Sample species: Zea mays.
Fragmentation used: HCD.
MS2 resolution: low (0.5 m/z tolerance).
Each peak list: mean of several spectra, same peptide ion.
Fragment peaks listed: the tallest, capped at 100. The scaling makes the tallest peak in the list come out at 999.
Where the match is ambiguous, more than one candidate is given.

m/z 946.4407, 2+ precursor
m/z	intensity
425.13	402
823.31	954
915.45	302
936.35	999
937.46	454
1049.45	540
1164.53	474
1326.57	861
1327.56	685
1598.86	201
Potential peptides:
  FM(ox)SALYNLLDGSSDNTK (90%)
Mods: oxidation on M2
Formula: C81H126N20O30S
Monoisotopic mass: 1890.8669 Da
Backbone bonds with an ion: 4 of 16
Fragment annotation: 425.13 -> a4 | 823.31 -> y8 | 936.35 -> y9 | 1049.45 -> y10 | 1326.57 -> y12 | 1327.56 -> y12 M+1